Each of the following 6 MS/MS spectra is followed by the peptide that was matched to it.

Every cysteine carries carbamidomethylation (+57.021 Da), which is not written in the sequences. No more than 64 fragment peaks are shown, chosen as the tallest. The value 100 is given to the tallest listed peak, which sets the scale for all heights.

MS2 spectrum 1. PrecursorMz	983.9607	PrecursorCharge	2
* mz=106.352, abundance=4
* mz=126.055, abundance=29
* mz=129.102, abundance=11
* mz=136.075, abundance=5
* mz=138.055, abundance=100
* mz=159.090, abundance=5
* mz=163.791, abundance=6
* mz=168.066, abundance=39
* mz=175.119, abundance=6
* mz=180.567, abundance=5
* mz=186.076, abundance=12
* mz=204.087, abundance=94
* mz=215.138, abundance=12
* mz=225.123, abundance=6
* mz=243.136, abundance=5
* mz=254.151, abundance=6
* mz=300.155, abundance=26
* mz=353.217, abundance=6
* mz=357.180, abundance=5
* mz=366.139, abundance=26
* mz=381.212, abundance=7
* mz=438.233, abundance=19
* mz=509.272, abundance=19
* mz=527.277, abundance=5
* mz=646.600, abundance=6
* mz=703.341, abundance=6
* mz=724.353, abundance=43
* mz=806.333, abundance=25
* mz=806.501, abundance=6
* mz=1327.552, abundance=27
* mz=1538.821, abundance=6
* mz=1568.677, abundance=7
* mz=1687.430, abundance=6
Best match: ELGVGAIEEDTEPTDTYK
Match probability: 0.90
Other possibilities: n/a
Chemical formula: C84H131N19O35
Precursor mass error: +0.7 ppm
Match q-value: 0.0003
Matched peaks:
* mz=106.352, abundance=4, id=?
* mz=126.055, abundance=29, id=?
* mz=129.102, abundance=11, id=y1-H2O
* mz=136.075, abundance=5, id=immonium Y
* mz=138.055, abundance=100, id=?
* mz=159.090, abundance=5, id=?
* mz=163.791, abundance=6, id=?
* mz=168.066, abundance=39, id=?
* mz=175.119, abundance=6, id=?
* mz=180.567, abundance=5, id=?
* mz=186.076, abundance=12, id=?
* mz=204.087, abundance=94, id=?
* mz=215.138, abundance=12, id=a2
* mz=225.123, abundance=6, id=b2-H2O
* mz=243.136, abundance=5, id=b2
* mz=254.151, abundance=6, id=?
* mz=300.155, abundance=26, id=b3
* mz=353.217, abundance=6, id=?
* mz=357.180, abundance=5, id=?
* mz=366.139, abundance=26, id=?
* mz=381.212, abundance=7, id=b4-H2O
* mz=438.233, abundance=19, id=b5-H2O
* mz=509.272, abundance=19, id=b6-H2O
* mz=527.277, abundance=5, id=b6
* mz=646.600, abundance=6, id=?
* mz=703.341, abundance=6, id=?
* mz=724.353, abundance=43, id=y6
* mz=806.333, abundance=25, id=?
* mz=806.501, abundance=6, id=?
* mz=1327.552, abundance=27, id=y11
* mz=1538.821, abundance=6, id=?
* mz=1568.677, abundance=7, id=y14
* mz=1687.430, abundance=6, id=?

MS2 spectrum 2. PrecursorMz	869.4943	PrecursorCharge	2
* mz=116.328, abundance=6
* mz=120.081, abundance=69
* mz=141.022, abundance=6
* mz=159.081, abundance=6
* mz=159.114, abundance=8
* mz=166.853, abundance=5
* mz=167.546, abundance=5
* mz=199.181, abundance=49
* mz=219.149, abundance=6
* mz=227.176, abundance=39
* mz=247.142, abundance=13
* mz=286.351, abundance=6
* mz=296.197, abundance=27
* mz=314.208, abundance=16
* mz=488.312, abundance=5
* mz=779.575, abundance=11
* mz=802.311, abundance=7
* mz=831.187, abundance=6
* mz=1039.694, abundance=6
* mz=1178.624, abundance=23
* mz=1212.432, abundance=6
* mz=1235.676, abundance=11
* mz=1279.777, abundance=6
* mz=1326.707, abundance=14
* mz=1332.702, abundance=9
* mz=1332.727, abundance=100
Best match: LISVFSTVQQFVELK
Match probability: 0.90
Other possibilities: n/a
Chemical formula: C82H132N18O23
Precursor mass error: +1.6 ppm
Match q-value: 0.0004
Matched peaks:
* mz=116.328, abundance=6, id=?
* mz=120.081, abundance=69, id=immonium F
* mz=141.022, abundance=6, id=?
* mz=159.081, abundance=6, id=?
* mz=159.114, abundance=8, id=?
* mz=166.853, abundance=5, id=?
* mz=167.546, abundance=5, id=?
* mz=199.181, abundance=49, id=a2
* mz=219.149, abundance=6, id=internal-VF-CO
* mz=227.176, abundance=39, id=b2
* mz=247.142, abundance=13, id=internal-VF
* mz=286.351, abundance=6, id=?
* mz=296.197, abundance=27, id=b3-H2O
* mz=314.208, abundance=16, id=b3
* mz=488.312, abundance=5, id=y4
* mz=779.575, abundance=11, id=?
* mz=802.311, abundance=7, id=?
* mz=831.187, abundance=6, id=?
* mz=1039.694, abundance=6, id=?
* mz=1178.624, abundance=23, id=y10
* mz=1212.432, abundance=6, id=?
* mz=1235.676, abundance=11, id=?
* mz=1279.777, abundance=6, id=?
* mz=1326.707, abundance=14, id=?
* mz=1332.702, abundance=9, id=?
* mz=1332.727, abundance=100, id=b12-NH3

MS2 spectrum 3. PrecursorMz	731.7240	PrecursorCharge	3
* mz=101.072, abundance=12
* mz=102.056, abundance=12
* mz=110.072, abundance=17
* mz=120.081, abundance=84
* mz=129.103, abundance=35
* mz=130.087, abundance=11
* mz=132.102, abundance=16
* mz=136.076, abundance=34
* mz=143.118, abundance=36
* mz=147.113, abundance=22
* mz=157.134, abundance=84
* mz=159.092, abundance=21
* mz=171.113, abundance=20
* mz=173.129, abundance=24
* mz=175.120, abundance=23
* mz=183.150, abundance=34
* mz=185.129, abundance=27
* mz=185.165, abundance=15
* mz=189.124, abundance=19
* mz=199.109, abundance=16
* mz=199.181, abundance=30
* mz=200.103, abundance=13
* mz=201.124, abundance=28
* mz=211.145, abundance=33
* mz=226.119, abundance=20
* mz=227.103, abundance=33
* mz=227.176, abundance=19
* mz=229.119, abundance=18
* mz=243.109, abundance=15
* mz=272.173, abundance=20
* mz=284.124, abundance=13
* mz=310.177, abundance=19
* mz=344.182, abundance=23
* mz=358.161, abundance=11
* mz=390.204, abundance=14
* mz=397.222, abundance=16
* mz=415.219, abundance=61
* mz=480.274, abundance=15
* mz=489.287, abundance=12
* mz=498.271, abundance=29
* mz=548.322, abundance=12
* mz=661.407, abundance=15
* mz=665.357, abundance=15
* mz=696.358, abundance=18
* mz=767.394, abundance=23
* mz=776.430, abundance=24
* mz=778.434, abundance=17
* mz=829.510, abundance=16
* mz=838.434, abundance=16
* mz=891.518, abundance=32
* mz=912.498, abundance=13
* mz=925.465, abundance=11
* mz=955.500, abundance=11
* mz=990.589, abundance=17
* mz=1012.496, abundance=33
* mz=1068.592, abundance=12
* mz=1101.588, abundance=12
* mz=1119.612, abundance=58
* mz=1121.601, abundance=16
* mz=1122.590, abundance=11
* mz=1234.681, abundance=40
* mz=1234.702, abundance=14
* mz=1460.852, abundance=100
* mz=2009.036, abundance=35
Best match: AIFSNALHTLISSAASEGLYK
Match probability: 0.99
Other possibilities: n/a
Chemical formula: C99H157N25O31
Precursor mass error: +1.1 ppm
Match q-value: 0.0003
Matched peaks:
* mz=101.072, abundance=12, id=?
* mz=102.056, abundance=12, id=immonium E
* mz=110.072, abundance=17, id=immonium H
* mz=120.081, abundance=84, id=immonium F
* mz=129.103, abundance=35, id=y1-H2O
* mz=130.087, abundance=11, id=y1-NH3
* mz=132.102, abundance=16, id=?
* mz=136.076, abundance=34, id=immonium Y
* mz=143.118, abundance=36, id=?
* mz=147.113, abundance=22, id=y1
* mz=157.134, abundance=84, id=a2
* mz=159.092, abundance=21, id=?
* mz=171.113, abundance=20, id=?
* mz=173.129, abundance=24, id=?
* mz=175.120, abundance=23, id=?
* mz=183.150, abundance=34, id=?
* mz=185.129, abundance=27, id=b2
* mz=185.165, abundance=15, id=?
* mz=189.124, abundance=19, id=?
* mz=199.109, abundance=16, id=?
* mz=199.181, abundance=30, id=?
* mz=200.103, abundance=13, id=?
* mz=201.124, abundance=28, id=?
* mz=211.145, abundance=33, id=?
* mz=226.119, abundance=20, id=?
* mz=227.103, abundance=33, id=?
* mz=227.176, abundance=19, id=?
* mz=229.119, abundance=18, id=?
* mz=243.109, abundance=15, id=?
* mz=272.173, abundance=20, id=?
* mz=284.124, abundance=13, id=?
* mz=310.177, abundance=19, id=y2
* mz=344.182, abundance=23, id=?
* mz=358.161, abundance=11, id=?
* mz=390.204, abundance=14, id=?
* mz=397.222, abundance=16, id=?
* mz=415.219, abundance=61, id=?
* mz=480.274, abundance=15, id=?
* mz=489.287, abundance=12, id=?
* mz=498.271, abundance=29, id=?
* mz=548.322, abundance=12, id=?
* mz=661.407, abundance=15, id=?
* mz=665.357, abundance=15, id=?
* mz=696.358, abundance=18, id=y6
* mz=767.394, abundance=23, id=y7
* mz=776.430, abundance=24, id=?
* mz=778.434, abundance=17, id=?
* mz=829.510, abundance=16, id=?
* mz=838.434, abundance=16, id=y8
* mz=891.518, abundance=32, id=?
* mz=912.498, abundance=13, id=?
* mz=925.465, abundance=11, id=y9
* mz=955.500, abundance=11, id=b9
* mz=990.589, abundance=17, id=?
* mz=1012.496, abundance=33, id=y10
* mz=1068.592, abundance=12, id=b10
* mz=1101.588, abundance=12, id=?
* mz=1119.612, abundance=58, id=?
* mz=1121.601, abundance=16, id=?
* mz=1122.590, abundance=11, id=?
* mz=1234.681, abundance=40, id=?
* mz=1234.702, abundance=14, id=?
* mz=1460.852, abundance=100, id=?
* mz=2009.036, abundance=35, id=y19

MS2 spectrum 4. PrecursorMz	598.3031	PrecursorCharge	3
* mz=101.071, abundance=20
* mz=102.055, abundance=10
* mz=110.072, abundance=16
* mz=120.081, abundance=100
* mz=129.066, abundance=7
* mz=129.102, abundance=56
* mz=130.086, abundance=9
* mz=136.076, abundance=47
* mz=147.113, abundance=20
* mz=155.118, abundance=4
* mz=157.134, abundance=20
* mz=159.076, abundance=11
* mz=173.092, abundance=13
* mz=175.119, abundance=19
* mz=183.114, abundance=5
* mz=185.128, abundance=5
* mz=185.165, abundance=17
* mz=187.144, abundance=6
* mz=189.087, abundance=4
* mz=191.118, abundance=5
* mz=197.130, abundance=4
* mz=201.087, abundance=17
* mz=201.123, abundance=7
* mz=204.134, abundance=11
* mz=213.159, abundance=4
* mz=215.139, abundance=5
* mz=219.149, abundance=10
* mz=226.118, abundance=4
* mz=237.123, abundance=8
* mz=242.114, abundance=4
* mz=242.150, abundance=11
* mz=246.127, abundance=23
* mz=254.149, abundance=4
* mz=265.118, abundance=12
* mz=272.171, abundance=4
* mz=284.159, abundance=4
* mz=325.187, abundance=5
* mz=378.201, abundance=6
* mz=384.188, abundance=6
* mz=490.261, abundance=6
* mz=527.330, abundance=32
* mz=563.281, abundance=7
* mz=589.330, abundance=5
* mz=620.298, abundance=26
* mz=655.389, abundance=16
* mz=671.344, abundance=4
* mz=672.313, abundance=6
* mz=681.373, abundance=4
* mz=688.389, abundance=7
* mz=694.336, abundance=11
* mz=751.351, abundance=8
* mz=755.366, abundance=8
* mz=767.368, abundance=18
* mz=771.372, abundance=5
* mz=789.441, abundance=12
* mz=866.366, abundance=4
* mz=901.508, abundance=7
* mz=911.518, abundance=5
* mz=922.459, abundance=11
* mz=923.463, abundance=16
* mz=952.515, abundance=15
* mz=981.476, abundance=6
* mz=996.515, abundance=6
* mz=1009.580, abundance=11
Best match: TGVNYHVVGVFGGQSSGK
Match probability: 0.99
Other possibilities: n/a
Chemical formula: C79H121N23O25
Precursor mass error: -1.6 ppm
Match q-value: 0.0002
Matched peaks:
* mz=101.071, abundance=20, id=immonium Q
* mz=102.055, abundance=10, id=?
* mz=110.072, abundance=16, id=immonium H
* mz=120.081, abundance=100, id=immonium F
* mz=129.066, abundance=7, id=?
* mz=129.102, abundance=56, id=y1-H2O
* mz=130.086, abundance=9, id=y1-NH3
* mz=136.076, abundance=47, id=immonium Y
* mz=147.113, abundance=20, id=y1
* mz=155.118, abundance=4, id=?
* mz=157.134, abundance=20, id=?
* mz=159.076, abundance=11, id=b2
* mz=173.092, abundance=13, id=?
* mz=175.119, abundance=19, id=?
* mz=183.114, abundance=5, id=?
* mz=185.128, abundance=5, id=?
* mz=185.165, abundance=17, id=?
* mz=187.144, abundance=6, id=?
* mz=189.087, abundance=4, id=?
* mz=191.118, abundance=5, id=?
* mz=197.130, abundance=4, id=?
* mz=201.087, abundance=17, id=?
* mz=201.123, abundance=7, id=?
* mz=204.134, abundance=11, id=y2
* mz=213.159, abundance=4, id=?
* mz=215.139, abundance=5, id=?
* mz=219.149, abundance=10, id=?
* mz=226.118, abundance=4, id=?
* mz=237.123, abundance=8, id=?
* mz=242.114, abundance=4, id=?
* mz=242.150, abundance=11, id=?
* mz=246.127, abundance=23, id=?
* mz=254.149, abundance=4, id=?
* mz=265.118, abundance=12, id=?
* mz=272.171, abundance=4, id=?
* mz=284.159, abundance=4, id=?
* mz=325.187, abundance=5, id=?
* mz=378.201, abundance=6, id=y4
* mz=384.188, abundance=6, id=y8^2
* mz=490.261, abundance=6, id=?
* mz=527.330, abundance=32, id=?
* mz=563.281, abundance=7, id=y6
* mz=589.330, abundance=5, id=?
* mz=620.298, abundance=26, id=y7
* mz=655.389, abundance=16, id=?
* mz=671.344, abundance=4, id=?
* mz=672.313, abundance=6, id=b6
* mz=681.373, abundance=4, id=?
* mz=688.389, abundance=7, id=?
* mz=694.336, abundance=11, id=?
* mz=751.351, abundance=8, id=?
* mz=755.366, abundance=8, id=?
* mz=767.368, abundance=18, id=y8
* mz=771.372, abundance=5, id=b7
* mz=789.441, abundance=12, id=?
* mz=866.366, abundance=4, id=?
* mz=901.508, abundance=7, id=?
* mz=911.518, abundance=5, id=?
* mz=922.459, abundance=11, id=?
* mz=923.463, abundance=16, id=y10
* mz=952.515, abundance=15, id=?
* mz=981.476, abundance=6, id=?
* mz=996.515, abundance=6, id=?
* mz=1009.580, abundance=11, id=?

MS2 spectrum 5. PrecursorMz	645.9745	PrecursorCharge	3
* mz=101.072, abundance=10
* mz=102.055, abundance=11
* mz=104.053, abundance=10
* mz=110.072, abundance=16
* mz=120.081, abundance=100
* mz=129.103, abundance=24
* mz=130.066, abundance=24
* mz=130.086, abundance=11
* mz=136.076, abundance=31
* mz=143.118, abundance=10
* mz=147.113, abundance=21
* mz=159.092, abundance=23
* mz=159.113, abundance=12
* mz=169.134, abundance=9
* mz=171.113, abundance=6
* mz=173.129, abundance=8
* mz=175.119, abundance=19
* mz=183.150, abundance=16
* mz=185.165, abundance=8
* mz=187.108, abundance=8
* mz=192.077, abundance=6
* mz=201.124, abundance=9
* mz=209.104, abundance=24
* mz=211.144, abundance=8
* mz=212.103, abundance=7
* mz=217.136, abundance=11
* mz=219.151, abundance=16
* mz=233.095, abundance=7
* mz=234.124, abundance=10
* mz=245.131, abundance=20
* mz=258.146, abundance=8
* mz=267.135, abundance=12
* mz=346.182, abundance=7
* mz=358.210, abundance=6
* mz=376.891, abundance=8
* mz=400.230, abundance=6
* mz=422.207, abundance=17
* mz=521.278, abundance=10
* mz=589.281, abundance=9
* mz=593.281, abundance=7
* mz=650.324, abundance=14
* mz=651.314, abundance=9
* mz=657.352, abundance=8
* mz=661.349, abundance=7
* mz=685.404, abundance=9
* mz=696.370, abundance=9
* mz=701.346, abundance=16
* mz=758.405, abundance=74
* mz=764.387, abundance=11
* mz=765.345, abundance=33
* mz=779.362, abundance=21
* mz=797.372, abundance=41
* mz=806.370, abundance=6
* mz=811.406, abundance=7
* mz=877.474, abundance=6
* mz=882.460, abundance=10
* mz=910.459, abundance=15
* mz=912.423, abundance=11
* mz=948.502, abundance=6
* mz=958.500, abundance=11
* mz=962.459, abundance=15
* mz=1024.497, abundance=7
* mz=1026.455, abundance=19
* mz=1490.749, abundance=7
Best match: AHPFWTGINFDEVM(+15.99)QK
Match probability: 0.99
Other possibilities: n/a
Chemical formula: C89H126N22O25S
Precursor mass error: +1.6 ppm
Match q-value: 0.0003
Matched peaks:
* mz=101.072, abundance=10, id=immonium Q
* mz=102.055, abundance=11, id=immonium E
* mz=104.053, abundance=10, id=immonium M
* mz=110.072, abundance=16, id=immonium H
* mz=120.081, abundance=100, id=immonium F
* mz=129.103, abundance=24, id=y1-H2O
* mz=130.066, abundance=24, id=?
* mz=130.086, abundance=11, id=y1-NH3
* mz=136.076, abundance=31, id=?
* mz=143.118, abundance=10, id=internal-GI-CO
* mz=147.113, abundance=21, id=y1
* mz=159.092, abundance=23, id=immonium W
* mz=159.113, abundance=12, id=?
* mz=169.134, abundance=9, id=?
* mz=171.113, abundance=6, id=internal-GI
* mz=173.129, abundance=8, id=?
* mz=175.119, abundance=19, id=?
* mz=183.150, abundance=16, id=?
* mz=185.165, abundance=8, id=?
* mz=187.108, abundance=8, id=?
* mz=192.077, abundance=6, id=?
* mz=201.124, abundance=9, id=?
* mz=209.104, abundance=24, id=b2
* mz=211.144, abundance=8, id=?
* mz=212.103, abundance=7, id=?
* mz=217.136, abundance=11, id=internal-PF-CO
* mz=219.151, abundance=16, id=?
* mz=233.095, abundance=7, id=?
* mz=234.124, abundance=10, id=?
* mz=245.131, abundance=20, id=internal-PF
* mz=258.146, abundance=8, id=y2-NH3
* mz=267.135, abundance=12, id=?
* mz=346.182, abundance=7, id=?
* mz=358.210, abundance=6, id=y3-CH4SO
* mz=376.891, abundance=8, id=?
* mz=400.230, abundance=6, id=?
* mz=422.207, abundance=17, id=y3
* mz=521.278, abundance=10, id=y4
* mz=589.281, abundance=9, id=internal-PFWTG
* mz=593.281, abundance=7, id=?
* mz=650.324, abundance=14, id=y5
* mz=651.314, abundance=9, id=?
* mz=657.352, abundance=8, id=?
* mz=661.349, abundance=7, id=?
* mz=685.404, abundance=9, id=?
* mz=696.370, abundance=9, id=?
* mz=701.346, abundance=16, id=y6-CH4SO
* mz=758.405, abundance=74, id=?
* mz=764.387, abundance=11, id=?
* mz=765.345, abundance=33, id=y6
* mz=779.362, abundance=21, id=b7-H2O
* mz=797.372, abundance=41, id=b7
* mz=806.370, abundance=6, id=?
* mz=811.406, abundance=7, id=?
* mz=877.474, abundance=6, id=?
* mz=882.460, abundance=10, id=a8
* mz=910.459, abundance=15, id=b8
* mz=912.423, abundance=11, id=y7
* mz=948.502, abundance=6, id=?
* mz=958.500, abundance=11, id=?
* mz=962.459, abundance=15, id=y8-CH4SO
* mz=1024.497, abundance=7, id=b9
* mz=1026.455, abundance=19, id=y8
* mz=1490.749, abundance=7, id=?

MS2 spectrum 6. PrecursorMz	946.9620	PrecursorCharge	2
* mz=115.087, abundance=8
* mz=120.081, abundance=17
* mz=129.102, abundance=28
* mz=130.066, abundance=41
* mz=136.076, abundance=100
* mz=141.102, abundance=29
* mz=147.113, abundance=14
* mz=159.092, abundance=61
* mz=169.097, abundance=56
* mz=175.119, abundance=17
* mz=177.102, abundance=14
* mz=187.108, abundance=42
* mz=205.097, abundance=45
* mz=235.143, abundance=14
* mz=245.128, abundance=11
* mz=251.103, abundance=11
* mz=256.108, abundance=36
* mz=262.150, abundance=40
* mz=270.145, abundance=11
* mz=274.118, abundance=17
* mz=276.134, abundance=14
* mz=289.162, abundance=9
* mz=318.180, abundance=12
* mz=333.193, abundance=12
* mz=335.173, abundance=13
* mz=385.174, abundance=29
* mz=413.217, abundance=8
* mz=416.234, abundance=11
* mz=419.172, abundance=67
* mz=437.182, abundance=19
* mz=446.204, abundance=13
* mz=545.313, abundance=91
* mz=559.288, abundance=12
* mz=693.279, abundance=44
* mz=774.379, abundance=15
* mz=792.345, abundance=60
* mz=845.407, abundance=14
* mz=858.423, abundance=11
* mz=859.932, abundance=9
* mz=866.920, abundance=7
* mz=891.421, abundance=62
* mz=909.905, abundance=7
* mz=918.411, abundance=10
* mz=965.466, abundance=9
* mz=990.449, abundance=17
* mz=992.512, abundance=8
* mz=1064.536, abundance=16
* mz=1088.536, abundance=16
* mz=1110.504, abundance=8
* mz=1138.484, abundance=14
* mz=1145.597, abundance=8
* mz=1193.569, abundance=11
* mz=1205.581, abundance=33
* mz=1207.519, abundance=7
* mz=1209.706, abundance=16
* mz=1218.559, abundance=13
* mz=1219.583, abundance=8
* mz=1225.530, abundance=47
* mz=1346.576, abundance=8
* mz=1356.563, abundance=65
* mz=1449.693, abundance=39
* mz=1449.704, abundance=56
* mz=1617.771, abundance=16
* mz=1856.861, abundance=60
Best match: GFLTQQEVSEWEAVNR
Match probability: 0.90
Other possibilities: n/a
Chemical formula: C83H125N23O28
Precursor mass error: +1.6 ppm
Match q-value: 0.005
Matched peaks:
* mz=115.087, abundance=8, id=?
* mz=120.081, abundance=17, id=immonium F
* mz=129.102, abundance=28, id=?
* mz=130.066, abundance=41, id=?
* mz=136.076, abundance=100, id=?
* mz=141.102, abundance=29, id=?
* mz=147.113, abundance=14, id=?
* mz=159.092, abundance=61, id=immonium W
* mz=169.097, abundance=56, id=?
* mz=175.119, abundance=17, id=y1
* mz=177.102, abundance=14, id=a2
* mz=187.108, abundance=42, id=?
* mz=205.097, abundance=45, id=b2
* mz=235.143, abundance=14, id=?
* mz=245.128, abundance=11, id=?
* mz=251.103, abundance=11, id=?
* mz=256.108, abundance=36, id=?
* mz=262.150, abundance=40, id=?
* mz=270.145, abundance=11, id=?
* mz=274.118, abundance=17, id=?
* mz=276.134, abundance=14, id=?
* mz=289.162, abundance=9, id=y2
* mz=318.180, abundance=12, id=b3
* mz=333.193, abundance=12, id=?
* mz=335.173, abundance=13, id=?
* mz=385.174, abundance=29, id=?
* mz=413.217, abundance=8, id=?
* mz=416.234, abundance=11, id=?
* mz=419.172, abundance=67, id=?
* mz=437.182, abundance=19, id=?
* mz=446.204, abundance=13, id=?
* mz=545.313, abundance=91, id=?
* mz=559.288, abundance=12, id=?
* mz=693.279, abundance=44, id=?
* mz=774.379, abundance=15, id=y6
* mz=792.345, abundance=60, id=?
* mz=845.407, abundance=14, id=?
* mz=858.423, abundance=11, id=?
* mz=859.932, abundance=9, id=?
* mz=866.920, abundance=7, id=?
* mz=891.421, abundance=62, id=?
* mz=909.905, abundance=7, id=?
* mz=918.411, abundance=10, id=?
* mz=965.466, abundance=9, id=?
* mz=990.449, abundance=17, id=y8
* mz=992.512, abundance=8, id=?
* mz=1064.536, abundance=16, id=?
* mz=1088.536, abundance=16, id=?
* mz=1110.504, abundance=8, id=?
* mz=1138.484, abundance=14, id=?
* mz=1145.597, abundance=8, id=?
* mz=1193.569, abundance=11, id=?
* mz=1205.581, abundance=33, id=?
* mz=1207.519, abundance=7, id=?
* mz=1209.706, abundance=16, id=?
* mz=1218.559, abundance=13, id=y10
* mz=1219.583, abundance=8, id=?
* mz=1225.530, abundance=47, id=?
* mz=1346.576, abundance=8, id=?
* mz=1356.563, abundance=65, id=?
* mz=1449.693, abundance=39, id=?
* mz=1449.704, abundance=56, id=?
* mz=1617.771, abundance=16, id=?
* mz=1856.861, abundance=60, id=?

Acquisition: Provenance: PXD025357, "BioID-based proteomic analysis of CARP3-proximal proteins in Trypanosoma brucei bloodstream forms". Organism of origin: Trypanosoma brucei. The digest was prepared with trypsin. Analysis was carried out on Q Exactive. These are deconvoluted peaks, so an ion of higher charge, the precursor included, can appear at its 1+ m/z.